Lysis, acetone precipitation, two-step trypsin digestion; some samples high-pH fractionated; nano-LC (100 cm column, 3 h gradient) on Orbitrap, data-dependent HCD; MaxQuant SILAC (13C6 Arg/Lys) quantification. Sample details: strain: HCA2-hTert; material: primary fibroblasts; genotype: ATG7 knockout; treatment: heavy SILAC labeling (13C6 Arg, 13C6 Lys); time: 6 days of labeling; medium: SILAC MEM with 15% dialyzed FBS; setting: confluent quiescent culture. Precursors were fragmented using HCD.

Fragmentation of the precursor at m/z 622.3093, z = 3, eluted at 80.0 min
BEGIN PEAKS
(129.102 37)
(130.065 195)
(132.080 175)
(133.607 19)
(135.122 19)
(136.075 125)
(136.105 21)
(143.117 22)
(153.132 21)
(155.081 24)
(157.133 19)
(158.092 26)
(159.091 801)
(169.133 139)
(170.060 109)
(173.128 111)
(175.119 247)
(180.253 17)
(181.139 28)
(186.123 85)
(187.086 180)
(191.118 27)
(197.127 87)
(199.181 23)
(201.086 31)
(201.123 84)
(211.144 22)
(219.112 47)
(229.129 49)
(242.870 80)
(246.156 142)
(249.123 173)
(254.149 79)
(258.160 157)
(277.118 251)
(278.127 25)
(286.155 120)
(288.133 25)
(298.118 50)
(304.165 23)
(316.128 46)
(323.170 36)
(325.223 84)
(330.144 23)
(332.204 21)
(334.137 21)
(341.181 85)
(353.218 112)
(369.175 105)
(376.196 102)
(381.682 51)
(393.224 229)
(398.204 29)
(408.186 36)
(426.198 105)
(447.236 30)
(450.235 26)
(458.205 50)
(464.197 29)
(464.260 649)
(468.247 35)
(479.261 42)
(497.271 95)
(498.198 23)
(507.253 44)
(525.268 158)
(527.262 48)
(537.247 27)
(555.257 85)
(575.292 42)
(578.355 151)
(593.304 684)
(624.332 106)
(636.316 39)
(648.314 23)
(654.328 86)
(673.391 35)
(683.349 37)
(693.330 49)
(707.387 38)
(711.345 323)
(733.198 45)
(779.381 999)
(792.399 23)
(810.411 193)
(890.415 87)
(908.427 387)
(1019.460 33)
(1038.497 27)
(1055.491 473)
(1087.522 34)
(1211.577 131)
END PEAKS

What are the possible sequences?
VWN[Deamidated]GPVGVFEWEAFAR (very strong)

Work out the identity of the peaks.
175.119 = y1 | 246.156 = y2 | 393.224 = y3 | 464.260 = y4 | 593.304 = y5 | 779.381 = y6 | 908.427 = y7 | 1055.491 = y8 | 1211.577 = y10 | 286.155 = b2 | 458.205 = b4 | 555.257 = b5 | 654.328 = b6 | 711.345 = b7 | 810.411 = b8 | 158.092 = y1-NH3 | 229.129 = y2-NH3 | 376.196 = y3-NH3 | 447.236 = y4-NH3 | 575.292 = y5-H2O | 381.682 = y6-NH3 2+ | 890.415 = y7-H2O | 537.247 = b5-H2O | 636.316 = b6-H2O | 693.330 = b7-H2O | 792.399 = b8-H2O | 258.160 = a2 | 527.262 = a5 | 683.349 = a7 | 155.081 = internal-GP | 169.133 = internal-PV-CO | 191.118 = internal-AF-CO | 197.127 = internal-PV | 201.086 = internal-EA | 219.112 = internal-AF | 249.123 = internal-FE-CO | 254.149 = internal-GPV | 277.118 = internal-FE | 288.133 = internal-EW-CO | 298.118 = internal-EW-H2O | 304.165 = internal-GVF | 316.128 = internal-EW | 353.218 = internal-PVGV | 369.175 = internal-N[Deamidated]GPV | 159.091 = W immonium

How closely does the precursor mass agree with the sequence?
We calculate m/z 622.3054, so the error is +6.2 ppm.